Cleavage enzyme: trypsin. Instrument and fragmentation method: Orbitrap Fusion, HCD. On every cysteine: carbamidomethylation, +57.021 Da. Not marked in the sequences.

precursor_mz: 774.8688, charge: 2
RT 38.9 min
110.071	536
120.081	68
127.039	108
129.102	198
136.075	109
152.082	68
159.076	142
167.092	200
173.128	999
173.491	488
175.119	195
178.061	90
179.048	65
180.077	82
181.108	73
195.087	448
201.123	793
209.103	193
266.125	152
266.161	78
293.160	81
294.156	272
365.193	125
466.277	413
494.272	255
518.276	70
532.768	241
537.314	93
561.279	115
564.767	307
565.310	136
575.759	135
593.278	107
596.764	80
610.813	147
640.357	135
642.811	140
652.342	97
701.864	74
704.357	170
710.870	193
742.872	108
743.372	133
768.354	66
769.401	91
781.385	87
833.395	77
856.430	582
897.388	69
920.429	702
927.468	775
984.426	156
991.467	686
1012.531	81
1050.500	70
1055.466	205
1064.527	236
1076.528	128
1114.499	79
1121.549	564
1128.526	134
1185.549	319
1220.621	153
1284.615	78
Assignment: SIVGHASEWM[+15.9949]IM[+15.9949]R
Reliability: 98%
Competing matches: none
Mods: oxidation on M10 and oxidation on M12 | Precursor neutral mass: 1547.723 Da
Peak annotations:
ion	m/z
imm H	110.071
a2	173.128
y1	175.119
b2	201.123
internal GHA	266.125
internal VGH	294.156
internal VGHA	365.193
a5	466.277
b5	494.272
y4-CH4SO	518.276
a6	537.314
y9-CH4SO++	564.767
b6	565.310
y9++	596.764
b7	652.342
y5-CH4SO	704.357
parent-CH4SO++	742.872
parent-CH4SO++ iso1	743.372
y5	768.354
b8	781.385
y6-CH4SO	833.395
y6	897.388
y7-CH4SO	920.429
y7	984.426
y8-CH4SO	991.467
b10-CH4SO	1050.500
y8	1055.466
b10	1114.499
y9-CH4SO	1128.526
y10-CH4SO	1185.549
y11-CH4SO	1284.615